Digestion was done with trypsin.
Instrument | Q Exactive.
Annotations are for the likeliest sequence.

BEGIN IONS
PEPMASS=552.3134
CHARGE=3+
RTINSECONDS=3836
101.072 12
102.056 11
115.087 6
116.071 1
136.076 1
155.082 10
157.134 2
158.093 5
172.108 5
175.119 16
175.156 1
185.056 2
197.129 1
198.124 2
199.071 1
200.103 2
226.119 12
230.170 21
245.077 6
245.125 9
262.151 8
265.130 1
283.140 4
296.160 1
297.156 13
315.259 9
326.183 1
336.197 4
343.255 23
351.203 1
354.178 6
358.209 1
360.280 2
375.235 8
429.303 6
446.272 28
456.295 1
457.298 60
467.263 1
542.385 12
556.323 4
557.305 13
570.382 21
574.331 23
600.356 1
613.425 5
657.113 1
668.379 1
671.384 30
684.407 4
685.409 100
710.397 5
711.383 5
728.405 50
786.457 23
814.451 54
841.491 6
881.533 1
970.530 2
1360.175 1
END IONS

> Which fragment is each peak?
101.072 imm Q
102.056 imm E
155.082 GP internal
158.093 y1-NH3
172.108 QA-CO internal
175.119 y1
198.124 PQ-CO internal
200.103 QA internal
226.119 PQ internal
230.170 cleaved tag
245.077 DE internal
245.125 y2-NH3
262.151 y2
283.140 GPQ internal
297.156 PQA internal
315.259 a1
336.197 y6^2+
343.255 b1
354.178 GPQA internal
358.209 y3-NH3
375.235 y3
429.303 a2
446.272 y4
457.298 b2
542.385 a3
556.323 y5-H2O
557.305 y5-NH3
570.382 b3
574.331 y5
668.379 b4-NH3
671.384 y6
685.409 b4
710.397 y7-H2O
711.383 y7-NH3
728.405 y7
786.457 a5
814.451 b5
841.491 y8
970.530 y9

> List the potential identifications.
[TMT6plex]-LNIDEIGPQALSR
Confidence: very strong

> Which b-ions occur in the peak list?
b1, b2, b3, b4 and b5.

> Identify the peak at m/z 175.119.
The peak at m/z 175.119 comes from y1, that is, the last residue (R), charge 1+.